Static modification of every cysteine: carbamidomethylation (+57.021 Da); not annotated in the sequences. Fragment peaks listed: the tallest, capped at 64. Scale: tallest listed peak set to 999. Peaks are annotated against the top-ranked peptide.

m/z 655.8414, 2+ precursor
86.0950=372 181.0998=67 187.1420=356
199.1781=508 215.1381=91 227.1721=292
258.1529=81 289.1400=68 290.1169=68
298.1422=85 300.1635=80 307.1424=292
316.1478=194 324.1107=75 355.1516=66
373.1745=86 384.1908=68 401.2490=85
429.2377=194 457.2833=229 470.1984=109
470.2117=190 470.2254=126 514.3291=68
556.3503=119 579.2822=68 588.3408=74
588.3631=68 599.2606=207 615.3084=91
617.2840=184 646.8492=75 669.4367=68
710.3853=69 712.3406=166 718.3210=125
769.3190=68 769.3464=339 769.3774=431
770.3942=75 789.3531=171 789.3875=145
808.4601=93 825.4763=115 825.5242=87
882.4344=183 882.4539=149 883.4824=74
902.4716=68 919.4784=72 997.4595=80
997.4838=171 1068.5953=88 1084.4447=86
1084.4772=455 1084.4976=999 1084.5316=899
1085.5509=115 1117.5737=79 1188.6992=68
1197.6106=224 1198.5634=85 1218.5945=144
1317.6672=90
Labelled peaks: y(2) 307.1424, y(3) 470.2117, y(4) 599.2606, y(5) 712.3406, y(6) 769.3464, y(7) 882.4344, y(8) 997.4595, y(9) 1084.4976, b(2) 227.1721, b(4) 429.2377, y(2)-NH3 290.1169, a(2) 199.1781, internal-LSD 316.1478, imm L/I 86.0950
Matches:
* ILSDIGLEYCK: 99%
Modifications: only the fixed ones
Cleavages seen: 8 of 10
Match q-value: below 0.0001
Source protein: Activity-dependent neuroprotector homeobox protein (ADNP, Q9H2P0)
Protein positions: 22-32
Taxon: Homo sapiens
Measured neutral mass: 1309.668 Da

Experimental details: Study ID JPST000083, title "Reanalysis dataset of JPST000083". Species: Homo sapiens. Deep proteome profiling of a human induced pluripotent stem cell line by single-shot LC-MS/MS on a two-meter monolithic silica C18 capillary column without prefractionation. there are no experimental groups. Recorded for this sample: strain: 414C2 induced pluripotent stem cell line; material: cells. Proteins were subjected to digestion with trypsin. Source instrument: TripleTOF 5600.